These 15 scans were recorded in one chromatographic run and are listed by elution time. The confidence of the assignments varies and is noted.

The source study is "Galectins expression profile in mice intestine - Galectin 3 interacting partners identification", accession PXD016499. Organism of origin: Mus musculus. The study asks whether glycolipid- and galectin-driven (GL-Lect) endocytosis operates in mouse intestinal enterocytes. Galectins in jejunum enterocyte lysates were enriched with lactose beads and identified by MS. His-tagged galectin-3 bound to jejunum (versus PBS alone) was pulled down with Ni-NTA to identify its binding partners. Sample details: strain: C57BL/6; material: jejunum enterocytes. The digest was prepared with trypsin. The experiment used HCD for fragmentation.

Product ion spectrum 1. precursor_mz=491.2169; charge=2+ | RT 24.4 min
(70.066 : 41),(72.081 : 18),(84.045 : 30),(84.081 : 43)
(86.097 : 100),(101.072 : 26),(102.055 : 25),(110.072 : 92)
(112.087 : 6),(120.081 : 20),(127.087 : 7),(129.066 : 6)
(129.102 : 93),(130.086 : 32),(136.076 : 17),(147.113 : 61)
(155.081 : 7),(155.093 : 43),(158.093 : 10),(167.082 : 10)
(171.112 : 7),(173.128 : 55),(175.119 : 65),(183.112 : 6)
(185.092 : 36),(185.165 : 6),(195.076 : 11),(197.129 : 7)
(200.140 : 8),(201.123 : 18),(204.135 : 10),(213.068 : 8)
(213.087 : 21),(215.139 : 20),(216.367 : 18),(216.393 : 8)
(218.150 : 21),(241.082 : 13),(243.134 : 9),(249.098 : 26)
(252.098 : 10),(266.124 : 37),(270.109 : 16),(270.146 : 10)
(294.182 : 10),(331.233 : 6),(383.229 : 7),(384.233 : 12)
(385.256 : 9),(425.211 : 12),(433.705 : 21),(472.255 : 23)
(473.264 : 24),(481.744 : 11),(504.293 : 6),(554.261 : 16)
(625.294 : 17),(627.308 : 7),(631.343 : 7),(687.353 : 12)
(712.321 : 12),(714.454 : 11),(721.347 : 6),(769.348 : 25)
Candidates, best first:
1. DPGSAESYR [high, 99%]
Calculated mass: 980.4199 Da
Matched intensity: 28%
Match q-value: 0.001
Protein's organism: Mus musculus
Measured neutral mass: 980.419 Da
Specificity: one end was not made by the enzyme
Matched peaks:
mz,ion
70.066,immonium P
84.045,immonium E-18
102.055,immonium E
112.087,immonium R-17
136.076,immonium Y
158.093,y1-17
175.119,y1
185.092,a2
195.076,b2-18
213.087,b2
252.098,b3-18
270.109,b3
425.211,y3
433.705,y8^2
554.261,y4
625.294,y5
712.321,y6
769.348,y7

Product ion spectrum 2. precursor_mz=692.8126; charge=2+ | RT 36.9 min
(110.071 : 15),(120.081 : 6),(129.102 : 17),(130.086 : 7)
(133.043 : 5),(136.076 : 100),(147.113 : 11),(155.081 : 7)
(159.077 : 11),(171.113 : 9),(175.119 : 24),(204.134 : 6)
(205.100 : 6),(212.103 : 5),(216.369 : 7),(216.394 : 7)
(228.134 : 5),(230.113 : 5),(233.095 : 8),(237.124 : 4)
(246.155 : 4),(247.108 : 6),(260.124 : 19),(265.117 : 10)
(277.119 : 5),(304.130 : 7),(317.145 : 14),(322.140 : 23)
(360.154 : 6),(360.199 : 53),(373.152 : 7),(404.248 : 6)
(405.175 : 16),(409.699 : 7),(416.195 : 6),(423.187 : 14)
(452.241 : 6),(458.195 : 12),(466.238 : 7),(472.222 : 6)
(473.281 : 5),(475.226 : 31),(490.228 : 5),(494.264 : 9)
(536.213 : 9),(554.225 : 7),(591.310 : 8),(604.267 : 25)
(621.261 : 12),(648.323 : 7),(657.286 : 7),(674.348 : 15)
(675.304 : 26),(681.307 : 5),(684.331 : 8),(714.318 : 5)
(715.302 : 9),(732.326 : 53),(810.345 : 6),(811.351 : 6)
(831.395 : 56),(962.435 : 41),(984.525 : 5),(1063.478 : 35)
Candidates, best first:
1. TGYTMVQEN(deam)GQR [high, 99%]
Calculated mass: 1383.6089 Da
Matched intensity: 64%
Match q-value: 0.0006
Protein's organism: Mus musculus
Measured neutral mass: 1383.611 Da
Matched peaks:
mz,ion
136.076,immonium Y
159.077,b2
175.119,y1
205.100,int. TM-28
228.134,int. VQ
233.095,int. TM
237.124,int. YT-28
247.108,int. YT-18
265.117,int. YT
304.130,b3-18
322.140,b3
360.199,y3
405.175,b4-18
423.187,b4
458.195,y4-17
475.226,y4
536.213,b5-18
554.225,b5
604.267,y5
714.318,y6-18
715.302,y6-17
732.326,y6
831.395,y7
962.435,y8
1063.478,y9

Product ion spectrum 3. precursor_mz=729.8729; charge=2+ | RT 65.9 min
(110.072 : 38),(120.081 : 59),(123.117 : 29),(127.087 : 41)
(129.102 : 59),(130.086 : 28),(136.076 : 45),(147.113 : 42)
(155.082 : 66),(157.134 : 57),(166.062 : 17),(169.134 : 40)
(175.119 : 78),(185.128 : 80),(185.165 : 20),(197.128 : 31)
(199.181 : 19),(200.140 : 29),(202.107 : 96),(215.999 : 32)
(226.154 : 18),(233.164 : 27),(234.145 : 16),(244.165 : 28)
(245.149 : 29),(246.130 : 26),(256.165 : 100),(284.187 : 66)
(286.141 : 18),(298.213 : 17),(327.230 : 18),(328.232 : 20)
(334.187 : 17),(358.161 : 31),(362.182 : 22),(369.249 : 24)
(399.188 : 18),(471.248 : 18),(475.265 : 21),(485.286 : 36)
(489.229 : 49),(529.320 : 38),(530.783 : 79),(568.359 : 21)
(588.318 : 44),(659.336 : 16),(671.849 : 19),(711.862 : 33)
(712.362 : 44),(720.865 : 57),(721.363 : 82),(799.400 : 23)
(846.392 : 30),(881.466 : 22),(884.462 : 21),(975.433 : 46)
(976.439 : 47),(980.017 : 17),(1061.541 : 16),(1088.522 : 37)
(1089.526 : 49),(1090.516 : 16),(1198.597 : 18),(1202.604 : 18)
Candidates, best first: unknown
Measured neutral mass: 1457.731 Da

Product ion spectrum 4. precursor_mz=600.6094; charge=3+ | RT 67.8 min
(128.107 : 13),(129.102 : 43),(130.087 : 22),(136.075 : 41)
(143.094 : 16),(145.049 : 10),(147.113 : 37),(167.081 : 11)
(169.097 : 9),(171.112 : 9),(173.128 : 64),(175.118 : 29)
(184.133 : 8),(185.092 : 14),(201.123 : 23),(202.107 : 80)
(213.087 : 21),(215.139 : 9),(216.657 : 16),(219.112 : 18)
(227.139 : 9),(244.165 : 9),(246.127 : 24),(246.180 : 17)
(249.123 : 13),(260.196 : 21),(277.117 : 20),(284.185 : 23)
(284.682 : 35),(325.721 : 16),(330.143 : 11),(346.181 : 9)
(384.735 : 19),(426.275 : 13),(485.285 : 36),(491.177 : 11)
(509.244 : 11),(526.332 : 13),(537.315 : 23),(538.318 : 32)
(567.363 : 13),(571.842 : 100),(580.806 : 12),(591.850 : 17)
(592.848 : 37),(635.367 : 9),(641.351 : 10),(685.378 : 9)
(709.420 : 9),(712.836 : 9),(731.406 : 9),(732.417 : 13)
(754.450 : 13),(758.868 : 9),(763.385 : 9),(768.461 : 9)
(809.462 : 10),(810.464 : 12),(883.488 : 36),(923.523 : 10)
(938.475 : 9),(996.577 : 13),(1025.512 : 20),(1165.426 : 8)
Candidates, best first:
1. (+26)-EGYDFHSSSEFEIVK [medium, 75%]
Measured neutral mass: 1798.806 Da
Matched peaks:
mz,ion
129.102,y1-18
130.087,y1-17
136.075,immonium Y
147.113,y1
185.092,a2
213.087,b2
246.180,y2
491.177,b4
712.836,y12^2
938.475,y8
1025.512,y9

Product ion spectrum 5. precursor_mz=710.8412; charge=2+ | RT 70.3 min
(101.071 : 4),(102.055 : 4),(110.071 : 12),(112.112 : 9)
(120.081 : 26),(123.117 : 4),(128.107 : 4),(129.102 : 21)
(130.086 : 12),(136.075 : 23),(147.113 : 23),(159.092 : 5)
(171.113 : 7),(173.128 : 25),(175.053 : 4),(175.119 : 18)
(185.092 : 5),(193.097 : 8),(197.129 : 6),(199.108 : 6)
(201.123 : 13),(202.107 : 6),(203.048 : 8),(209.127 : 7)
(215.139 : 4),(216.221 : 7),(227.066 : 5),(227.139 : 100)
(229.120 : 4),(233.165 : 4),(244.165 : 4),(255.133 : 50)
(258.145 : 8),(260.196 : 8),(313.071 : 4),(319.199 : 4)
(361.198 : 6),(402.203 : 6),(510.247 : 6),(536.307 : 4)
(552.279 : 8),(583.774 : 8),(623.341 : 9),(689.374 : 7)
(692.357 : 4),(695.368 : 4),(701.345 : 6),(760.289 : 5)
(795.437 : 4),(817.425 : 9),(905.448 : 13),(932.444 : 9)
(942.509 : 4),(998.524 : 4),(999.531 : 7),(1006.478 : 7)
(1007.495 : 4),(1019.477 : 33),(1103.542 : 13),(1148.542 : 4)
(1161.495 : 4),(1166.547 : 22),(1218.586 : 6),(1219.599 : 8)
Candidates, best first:
1. (+26)-DLFSDGHSEFLK [medium, 75%]
Measured neutral mass: 1419.668 Da
Matched peaks:
mz,ion
102.055,immonium E
110.071,immonium H
120.081,immonium F
129.102,y1-18
130.086,y1-17
147.113,y1
227.139,a2
255.133,b2
260.196,y2
402.203,b3
510.247,y9^2
536.307,y4
583.774,y10^2
623.341,y5
817.425,y7
932.444,y8
1019.477,y9
1148.542,y10-18
1161.495,b10
1166.547,y10

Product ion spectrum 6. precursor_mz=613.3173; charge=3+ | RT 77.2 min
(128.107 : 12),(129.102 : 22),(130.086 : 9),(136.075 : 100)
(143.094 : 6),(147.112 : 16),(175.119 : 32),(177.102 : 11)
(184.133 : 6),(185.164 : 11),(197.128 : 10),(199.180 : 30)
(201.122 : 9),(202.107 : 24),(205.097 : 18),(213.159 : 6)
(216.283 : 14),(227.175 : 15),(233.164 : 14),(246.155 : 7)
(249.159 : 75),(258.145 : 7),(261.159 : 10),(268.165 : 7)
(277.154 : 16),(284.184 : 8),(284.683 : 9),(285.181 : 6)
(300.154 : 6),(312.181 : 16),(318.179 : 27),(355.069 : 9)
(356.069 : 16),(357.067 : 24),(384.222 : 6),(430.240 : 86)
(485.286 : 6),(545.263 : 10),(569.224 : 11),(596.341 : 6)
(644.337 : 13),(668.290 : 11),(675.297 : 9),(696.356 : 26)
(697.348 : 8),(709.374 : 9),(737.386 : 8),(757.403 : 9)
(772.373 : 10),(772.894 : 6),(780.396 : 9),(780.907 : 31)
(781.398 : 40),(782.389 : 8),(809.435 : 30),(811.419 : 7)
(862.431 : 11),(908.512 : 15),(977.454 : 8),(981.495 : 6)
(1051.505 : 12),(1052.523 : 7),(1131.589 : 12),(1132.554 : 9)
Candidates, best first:
1. LYSGPGIVGNVLVDPSAR, carrying an aluminium ion in place of three protons (+23.958 Da) at an undetermined site [low, 40%]
Measured neutral mass: 1836.930 Da
Matched peaks:
mz,ion
136.075,immonium Y
175.119,y1
185.164,int. IV-28
213.159,int. IV
246.155,y2
249.159,a2
268.165,int. PGI
277.154,b2
384.222,int. IVGN
430.240,y4
569.224,y5
668.290,y6
709.374,y14^2
781.398,y16^2
862.431,y8-18
977.454,y9-17
1051.505,y10

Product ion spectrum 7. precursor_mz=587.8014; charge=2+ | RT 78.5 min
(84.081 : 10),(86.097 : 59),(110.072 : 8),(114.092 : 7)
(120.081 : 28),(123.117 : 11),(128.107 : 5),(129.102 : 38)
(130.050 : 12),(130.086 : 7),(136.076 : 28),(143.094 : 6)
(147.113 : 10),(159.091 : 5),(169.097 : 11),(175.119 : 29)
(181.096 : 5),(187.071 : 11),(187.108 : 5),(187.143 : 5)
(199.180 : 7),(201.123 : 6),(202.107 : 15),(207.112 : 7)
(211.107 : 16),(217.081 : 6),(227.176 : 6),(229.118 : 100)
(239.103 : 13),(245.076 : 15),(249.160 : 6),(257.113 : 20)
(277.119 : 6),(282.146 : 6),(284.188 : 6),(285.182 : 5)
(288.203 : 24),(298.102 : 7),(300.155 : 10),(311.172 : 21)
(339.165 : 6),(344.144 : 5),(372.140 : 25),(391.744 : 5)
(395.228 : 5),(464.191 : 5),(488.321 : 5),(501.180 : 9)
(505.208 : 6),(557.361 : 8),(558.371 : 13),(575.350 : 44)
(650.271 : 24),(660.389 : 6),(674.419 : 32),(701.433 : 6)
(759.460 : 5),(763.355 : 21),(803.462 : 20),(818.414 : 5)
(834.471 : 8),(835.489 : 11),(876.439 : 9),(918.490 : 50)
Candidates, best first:
1. (ac)-DVDEVSSLLR [medium, 75%]
Measured neutral mass: 1173.588 Da
Matched peaks:
mz,ion
86.097,immonium L/I
130.050,a1
169.097,int. VS-18
175.119,y1
187.108,int. VS
199.180,int. LL-28
201.123,int. SL
217.081,int. DE-28
227.176,int. LL
229.118,a2
239.103,b2-18
245.076,int. DE
257.113,b2
288.203,y2
344.144,a3
372.140,b3
488.321,y4
501.180,b4
575.350,y5
674.419,y6
803.462,y7
918.490,y8

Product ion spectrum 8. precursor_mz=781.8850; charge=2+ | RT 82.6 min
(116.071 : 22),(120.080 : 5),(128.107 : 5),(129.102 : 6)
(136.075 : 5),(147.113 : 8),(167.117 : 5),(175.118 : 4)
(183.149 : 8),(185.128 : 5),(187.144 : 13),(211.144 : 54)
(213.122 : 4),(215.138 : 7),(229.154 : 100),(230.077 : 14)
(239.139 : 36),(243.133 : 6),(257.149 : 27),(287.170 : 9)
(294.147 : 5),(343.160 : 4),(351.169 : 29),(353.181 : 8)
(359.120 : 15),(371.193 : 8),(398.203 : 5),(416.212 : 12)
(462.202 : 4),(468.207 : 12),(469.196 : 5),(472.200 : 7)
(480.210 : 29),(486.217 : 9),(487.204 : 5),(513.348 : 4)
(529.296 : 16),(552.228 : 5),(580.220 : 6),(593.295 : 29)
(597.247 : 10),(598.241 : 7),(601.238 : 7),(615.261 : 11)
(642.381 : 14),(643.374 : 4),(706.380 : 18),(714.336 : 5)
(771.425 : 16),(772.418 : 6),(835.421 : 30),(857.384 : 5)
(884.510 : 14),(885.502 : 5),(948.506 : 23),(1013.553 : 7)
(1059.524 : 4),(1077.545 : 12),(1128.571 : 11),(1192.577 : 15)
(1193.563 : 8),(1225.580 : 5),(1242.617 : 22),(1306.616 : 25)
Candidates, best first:
1. (ac)-TLNDELEIIEGM(ox)K [low, 60%]
Measured neutral mass: 1561.755 Da
Matched peaks:
mz,ion
116.071,a1
129.102,y1-18
147.113,y1
215.138,int. EL-28
229.154,a2
230.077,int. ND
239.139,b2-18
243.133,int. EL
257.149,b2
287.170,y3-64
294.147,y2
343.160,int. LND
351.169,y3
353.181,b3-18
359.120,int. NDE
371.193,b3
416.212,y4-64
462.202,y4-18
468.207,b4-18
469.196,b4-17
472.200,int. LNDE
480.210,y4
486.217,b4
487.204,int. DELE
529.296,y5-64
593.295,y5
597.247,b5-18
615.261,b5
642.381,y6-64
706.380,y6
771.425,y7-64
835.421,y7
857.384,b7
884.510,y8-64
948.506,y8
1013.553,y9-64
1077.545,y9
1128.571,y10-64
1192.577,y10
1242.617,y11-64
1306.616,y11

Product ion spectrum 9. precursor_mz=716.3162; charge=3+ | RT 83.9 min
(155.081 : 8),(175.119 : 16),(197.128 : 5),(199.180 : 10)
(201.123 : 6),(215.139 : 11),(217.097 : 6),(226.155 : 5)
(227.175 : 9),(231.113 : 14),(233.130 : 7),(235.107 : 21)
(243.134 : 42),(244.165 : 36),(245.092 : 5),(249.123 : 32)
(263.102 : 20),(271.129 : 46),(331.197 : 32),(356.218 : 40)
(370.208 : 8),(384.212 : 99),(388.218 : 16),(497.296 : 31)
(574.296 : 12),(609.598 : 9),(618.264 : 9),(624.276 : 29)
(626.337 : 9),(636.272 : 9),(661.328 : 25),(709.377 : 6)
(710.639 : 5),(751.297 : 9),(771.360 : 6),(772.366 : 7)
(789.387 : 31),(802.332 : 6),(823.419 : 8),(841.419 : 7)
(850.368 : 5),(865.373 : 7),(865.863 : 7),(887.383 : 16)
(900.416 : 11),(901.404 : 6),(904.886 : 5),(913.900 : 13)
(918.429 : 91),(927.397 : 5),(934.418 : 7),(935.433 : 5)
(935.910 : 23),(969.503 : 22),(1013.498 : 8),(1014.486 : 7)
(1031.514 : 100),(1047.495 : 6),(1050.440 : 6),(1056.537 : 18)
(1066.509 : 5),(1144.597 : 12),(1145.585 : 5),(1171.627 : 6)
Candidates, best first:
1. EFPGLSDVTIAEVDC(cam)TAER and a potassium ion in place of a proton (+37.956 Da), position not fixed by the fragments [low, 40%]
Measured neutral mass: 2145.927 Da
Matched peaks:
mz,ion
175.119,y1
249.123,a2
618.264,y5-18
624.276,y11-17^2
636.272,y5
710.639,precursor-17^3
751.297,y6
802.332,y14^2
850.368,y7
887.383,y16^2
927.397,y17-17^2
935.910,y17^2
1050.440,y9

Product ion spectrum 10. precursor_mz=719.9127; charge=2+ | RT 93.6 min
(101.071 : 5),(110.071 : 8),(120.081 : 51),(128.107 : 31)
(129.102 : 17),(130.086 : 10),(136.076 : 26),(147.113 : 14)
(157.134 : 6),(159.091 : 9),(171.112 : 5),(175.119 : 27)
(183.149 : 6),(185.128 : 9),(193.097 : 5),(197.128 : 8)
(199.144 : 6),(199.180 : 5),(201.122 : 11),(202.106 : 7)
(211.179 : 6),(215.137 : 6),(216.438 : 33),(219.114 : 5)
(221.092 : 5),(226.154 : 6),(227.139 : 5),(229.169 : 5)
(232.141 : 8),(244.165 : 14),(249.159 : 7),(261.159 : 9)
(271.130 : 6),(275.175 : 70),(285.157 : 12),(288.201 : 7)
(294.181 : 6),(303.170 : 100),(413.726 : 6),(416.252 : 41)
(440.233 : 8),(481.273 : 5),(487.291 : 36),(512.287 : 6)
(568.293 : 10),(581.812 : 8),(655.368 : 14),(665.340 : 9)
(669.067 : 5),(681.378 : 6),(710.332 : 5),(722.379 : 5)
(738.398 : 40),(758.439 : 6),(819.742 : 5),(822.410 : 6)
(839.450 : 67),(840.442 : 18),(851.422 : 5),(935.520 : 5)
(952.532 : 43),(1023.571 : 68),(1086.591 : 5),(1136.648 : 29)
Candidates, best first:
1. (ac)-LFIALTGLQHAGR [fairly high, 85%]
Calculated mass: 1437.8092 Da
Matched intensity: 70%
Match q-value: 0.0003
Protein's organism: Mus musculus
Measured neutral mass: 1437.811 Da
Matched peaks:
mz,ion
101.071,immonium Q
110.071,immonium H
120.081,immonium F
128.107,a1
157.134,int. IA-28
171.112,int. GL
175.119,y1
185.128,int. IA
197.128,int. LT-18
215.137,int. LT
232.141,y2
261.159,int. FI
275.175,a2
285.157,b2-18
303.170,b2
416.252,b3
440.233,y4
487.291,b4
512.287,y10^2
568.293,y5
681.378,y6
738.398,y7
758.439,b7
822.410,y8-17
839.450,y8
935.520,y9-17
952.532,y9
1023.571,y10
1136.648,b10

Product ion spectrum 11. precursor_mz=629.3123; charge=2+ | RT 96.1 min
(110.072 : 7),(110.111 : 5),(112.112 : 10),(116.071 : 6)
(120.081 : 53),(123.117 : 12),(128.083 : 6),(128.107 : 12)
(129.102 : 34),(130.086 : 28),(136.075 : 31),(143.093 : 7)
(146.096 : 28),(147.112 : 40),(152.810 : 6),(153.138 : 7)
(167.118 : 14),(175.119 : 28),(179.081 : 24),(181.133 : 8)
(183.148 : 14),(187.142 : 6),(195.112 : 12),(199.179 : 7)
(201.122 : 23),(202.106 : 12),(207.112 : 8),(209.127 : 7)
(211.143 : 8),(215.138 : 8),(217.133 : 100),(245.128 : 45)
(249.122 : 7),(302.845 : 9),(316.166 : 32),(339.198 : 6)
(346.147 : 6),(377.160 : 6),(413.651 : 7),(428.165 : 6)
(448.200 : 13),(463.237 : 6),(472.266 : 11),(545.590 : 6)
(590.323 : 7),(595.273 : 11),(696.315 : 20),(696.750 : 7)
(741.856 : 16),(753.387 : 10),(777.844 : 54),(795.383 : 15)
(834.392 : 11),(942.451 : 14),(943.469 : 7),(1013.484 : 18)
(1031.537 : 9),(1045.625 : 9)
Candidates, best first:
1. (+26)-AFAFVTFADDK [fairly high, 85%]
Calculated mass: 1256.6077 Da
Matched intensity: 50%
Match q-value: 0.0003
Protein's organism: Mus musculus
Measured neutral mass: 1256.610 Da
Matched peaks:
mz,ion
120.081,immonium F
129.102,y1-18
130.086,y1-17
147.112,y1
201.122,int. VT
217.133,a2
245.128,b2
249.122,int. TF
316.166,b3
377.160,y3
448.200,y4
463.237,b4
595.273,y5
696.315,y6
795.383,y7
942.451,y8
1013.484,y9

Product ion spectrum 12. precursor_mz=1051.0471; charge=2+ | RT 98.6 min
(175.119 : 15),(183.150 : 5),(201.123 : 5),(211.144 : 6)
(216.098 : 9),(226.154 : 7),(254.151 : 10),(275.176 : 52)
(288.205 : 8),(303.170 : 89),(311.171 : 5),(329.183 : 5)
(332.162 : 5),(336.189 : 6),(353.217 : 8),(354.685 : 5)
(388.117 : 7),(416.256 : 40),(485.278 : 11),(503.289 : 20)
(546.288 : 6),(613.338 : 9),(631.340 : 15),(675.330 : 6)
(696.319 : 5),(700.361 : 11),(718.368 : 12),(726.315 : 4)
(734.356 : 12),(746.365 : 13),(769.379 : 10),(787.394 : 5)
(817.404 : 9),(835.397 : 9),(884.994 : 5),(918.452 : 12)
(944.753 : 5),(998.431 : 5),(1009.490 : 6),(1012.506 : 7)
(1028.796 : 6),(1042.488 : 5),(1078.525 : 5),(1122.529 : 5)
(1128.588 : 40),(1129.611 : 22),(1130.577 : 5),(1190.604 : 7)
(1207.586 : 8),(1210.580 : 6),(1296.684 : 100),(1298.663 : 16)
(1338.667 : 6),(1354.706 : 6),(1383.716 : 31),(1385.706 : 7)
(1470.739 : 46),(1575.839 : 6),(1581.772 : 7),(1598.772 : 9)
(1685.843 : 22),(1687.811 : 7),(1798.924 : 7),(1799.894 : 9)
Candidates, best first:
1. (+26)-YLLSQSSPAPLTAAEEELR [fairly high, 85%]
Calculated mass: 2100.0739 Da
Matched intensity: 73%
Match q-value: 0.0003
Protein's organism: Mus musculus
Measured neutral mass: 2100.080 Da
Matched peaks:
mz,ion
175.119,y1
183.150,int. PL-28
201.123,int. LS
211.144,int. PL
216.098,int. SQ
275.176,a2
288.205,y2
303.170,b2
311.171,int. LSQ-18
329.183,int. LSQ
416.256,b3
485.278,b4-18
503.289,b4
546.288,y4
613.338,b5-18
631.340,b5
675.330,y5
700.361,b6-18
718.368,b6
746.365,y6
787.394,b7-18
817.404,y7
918.452,y8
1128.588,y10
1296.684,y12
1338.667,b13-17
1383.716,y13
1470.739,y14
1581.772,y15-17
1598.772,y15
1685.843,y16
1798.924,y17

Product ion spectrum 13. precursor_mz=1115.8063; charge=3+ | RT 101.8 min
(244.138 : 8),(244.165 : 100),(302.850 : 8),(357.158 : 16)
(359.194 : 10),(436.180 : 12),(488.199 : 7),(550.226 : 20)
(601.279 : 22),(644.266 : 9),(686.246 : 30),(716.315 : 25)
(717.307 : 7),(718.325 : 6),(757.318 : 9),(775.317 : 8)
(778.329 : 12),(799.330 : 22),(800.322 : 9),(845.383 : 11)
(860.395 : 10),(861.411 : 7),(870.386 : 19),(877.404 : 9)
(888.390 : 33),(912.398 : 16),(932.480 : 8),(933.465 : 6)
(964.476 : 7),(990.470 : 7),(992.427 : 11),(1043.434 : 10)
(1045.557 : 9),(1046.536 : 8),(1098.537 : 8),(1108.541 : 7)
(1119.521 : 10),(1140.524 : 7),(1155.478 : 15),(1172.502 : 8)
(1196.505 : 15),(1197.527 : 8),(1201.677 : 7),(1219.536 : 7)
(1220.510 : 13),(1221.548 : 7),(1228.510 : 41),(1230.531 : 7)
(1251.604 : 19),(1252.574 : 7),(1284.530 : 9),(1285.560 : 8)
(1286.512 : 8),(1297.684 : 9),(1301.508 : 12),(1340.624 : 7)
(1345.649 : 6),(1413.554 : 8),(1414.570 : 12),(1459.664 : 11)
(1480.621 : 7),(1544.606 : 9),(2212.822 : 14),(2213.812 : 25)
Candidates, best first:
1. DTAPQMMLPPEC(cam)SDLLMEEYM(ox)EDIEDPK at M+2 [fairly high, 90%]
Calculated mass: 3342.3998 Da
Matched intensity: 46%
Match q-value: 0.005
Protein's organism: Mus musculus
Measured neutral mass: 3344.397 Da (M+2 peak)
Matched peaks:
mz,ion
244.165,y2
357.158,int. PQM
359.194,y3
488.199,y8-17^2
601.279,int. PQMML
644.266,b6
686.246,int. PPEC(cam)SD
775.317,b7
845.383,y7
860.395,a8
870.386,b8-18
888.390,b8
992.427,y8
1155.478,y9
1196.505,y20-64^2
1228.510,y20^2
1284.530,y10
1413.554,y11
1544.606,y12

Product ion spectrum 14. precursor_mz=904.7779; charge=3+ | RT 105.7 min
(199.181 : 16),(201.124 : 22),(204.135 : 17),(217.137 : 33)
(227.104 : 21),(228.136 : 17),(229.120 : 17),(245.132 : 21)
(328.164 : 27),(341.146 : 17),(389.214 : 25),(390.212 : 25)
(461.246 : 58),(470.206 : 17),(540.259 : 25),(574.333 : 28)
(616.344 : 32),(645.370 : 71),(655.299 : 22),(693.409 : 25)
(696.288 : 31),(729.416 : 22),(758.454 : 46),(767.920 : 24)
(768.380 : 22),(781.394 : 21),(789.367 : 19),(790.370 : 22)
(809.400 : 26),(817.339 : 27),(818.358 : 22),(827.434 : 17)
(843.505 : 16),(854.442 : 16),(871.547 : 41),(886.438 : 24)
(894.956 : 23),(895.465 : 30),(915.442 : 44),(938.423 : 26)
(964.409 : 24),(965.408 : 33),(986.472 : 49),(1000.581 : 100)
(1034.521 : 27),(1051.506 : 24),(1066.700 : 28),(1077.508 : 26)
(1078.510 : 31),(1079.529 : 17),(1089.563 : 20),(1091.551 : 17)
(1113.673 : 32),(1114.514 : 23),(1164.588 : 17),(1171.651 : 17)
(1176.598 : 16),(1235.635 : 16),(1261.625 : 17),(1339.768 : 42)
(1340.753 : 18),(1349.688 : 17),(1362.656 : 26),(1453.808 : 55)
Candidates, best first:
1. IMSVVDPN(deam)HSGLVTFQAFIDFMSR [medium, 70%]
2. IMSVVDPNHSGLVTFQAFIDFMSR at M+1 [very low, 10%]
Measured neutral mass: 2711.312 Da
Matched peaks for the leading candidate:
mz,ion
217.137,a2
245.132,b2
540.259,y4
655.299,y5
768.380,y6
915.442,y7
986.472,y8
1034.521,y18^2
1078.510,b20-17^2
1114.514,y9
1261.625,y10
1362.656,y11

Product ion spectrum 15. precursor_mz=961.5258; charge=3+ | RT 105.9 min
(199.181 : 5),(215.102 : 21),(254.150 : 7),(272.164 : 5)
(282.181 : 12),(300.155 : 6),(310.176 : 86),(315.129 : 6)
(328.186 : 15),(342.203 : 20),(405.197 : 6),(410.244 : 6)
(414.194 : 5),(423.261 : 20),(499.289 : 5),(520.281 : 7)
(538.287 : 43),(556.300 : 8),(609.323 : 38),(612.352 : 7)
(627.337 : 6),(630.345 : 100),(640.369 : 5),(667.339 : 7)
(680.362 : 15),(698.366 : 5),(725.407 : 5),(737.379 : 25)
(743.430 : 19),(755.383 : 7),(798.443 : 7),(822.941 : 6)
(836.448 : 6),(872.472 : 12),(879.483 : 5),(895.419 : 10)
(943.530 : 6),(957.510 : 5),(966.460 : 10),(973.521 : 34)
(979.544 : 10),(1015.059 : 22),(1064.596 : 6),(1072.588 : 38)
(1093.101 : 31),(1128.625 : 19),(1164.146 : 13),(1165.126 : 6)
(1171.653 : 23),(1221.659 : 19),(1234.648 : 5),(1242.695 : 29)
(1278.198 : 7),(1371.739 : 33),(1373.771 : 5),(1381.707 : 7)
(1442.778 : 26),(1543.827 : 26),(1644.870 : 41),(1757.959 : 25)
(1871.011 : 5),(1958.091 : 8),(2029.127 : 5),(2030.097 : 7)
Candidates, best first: no peptide assigned
Measured neutral mass: 2881.556 Da